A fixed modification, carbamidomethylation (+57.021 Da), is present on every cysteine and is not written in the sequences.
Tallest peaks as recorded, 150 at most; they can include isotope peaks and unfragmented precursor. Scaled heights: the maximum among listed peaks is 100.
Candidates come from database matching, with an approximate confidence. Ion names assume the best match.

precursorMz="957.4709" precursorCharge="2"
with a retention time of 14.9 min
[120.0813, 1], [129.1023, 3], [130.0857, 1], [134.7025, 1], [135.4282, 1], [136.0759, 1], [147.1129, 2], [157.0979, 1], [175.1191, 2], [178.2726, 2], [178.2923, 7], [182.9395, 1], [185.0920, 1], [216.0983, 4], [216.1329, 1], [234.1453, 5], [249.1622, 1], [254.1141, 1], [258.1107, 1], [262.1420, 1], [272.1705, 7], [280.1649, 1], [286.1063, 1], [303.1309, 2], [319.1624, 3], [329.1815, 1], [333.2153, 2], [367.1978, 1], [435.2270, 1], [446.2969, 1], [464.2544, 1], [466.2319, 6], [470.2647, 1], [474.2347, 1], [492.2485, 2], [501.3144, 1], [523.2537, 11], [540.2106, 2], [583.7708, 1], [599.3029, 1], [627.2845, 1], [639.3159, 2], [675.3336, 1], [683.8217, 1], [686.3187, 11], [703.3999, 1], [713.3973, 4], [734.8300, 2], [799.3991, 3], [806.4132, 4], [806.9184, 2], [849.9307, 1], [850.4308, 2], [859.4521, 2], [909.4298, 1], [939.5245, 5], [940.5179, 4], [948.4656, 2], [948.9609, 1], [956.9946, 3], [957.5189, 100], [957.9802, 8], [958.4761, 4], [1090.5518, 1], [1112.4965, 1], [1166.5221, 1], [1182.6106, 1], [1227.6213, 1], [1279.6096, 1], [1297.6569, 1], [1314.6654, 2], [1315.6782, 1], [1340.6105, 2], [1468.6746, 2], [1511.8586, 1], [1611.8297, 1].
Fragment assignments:
mz,ion
147.1129,y1 +K
234.1453,y2 +S
333.2153,y3 +V
446.2969,y4 +L
703.3999,y6 +EQ
1090.5518,y9 +CQV
1227.6213,y10 +H
1314.6654,y11 +S
1611.8297,y14 +PSI
806.4132,y14^2
849.9307,y15^2 +S
216.0983,b2 +SQ
303.1309,b3 +S
1112.4965,b10
1340.6105,b12 +VE
1468.6746,b13 +Q
734.8300,b13^2
129.1023,y1-18
130.0857,y1-17
216.1329,y2-18
286.1063,b3-17
948.4656,precursor-18^2
470.2647,internal VEQL
806.9184,y14^2 iso1
850.4308,y15^2 iso1
948.9609,precursor-18^2 iso1
1315.6782,y11 iso1
Proposed sequence: SQSPSISHCQVEQLVSK - 0.99
PTMs: only the fixed ones
Calculated mass: 1912.9313 Da
Mass error: -2.1 ppm
Explained intensity: 19%
Bonds covered: 12 of 16
Protein match: HORMA domain-containing protein 1 (Hormad1, Q9D5T7)
Neutral mass: 1912.927 Da
Order taken from the database: S1-Q2, P4-I6, C9-Q10

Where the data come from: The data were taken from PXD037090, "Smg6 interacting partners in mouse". The origin of the sample is Mus musculus. Experimental condition: material: chromatoid body from testis; genotype: Smg6 germ-cell conditional knockout (Ngn3-Cre); extract: DDX4 immunoprecipitation (chromatoid body isolation). The enzyme used for digestion was trypsin. Data were collected with HCD fragmentation on LTQ Orbitrap Elite.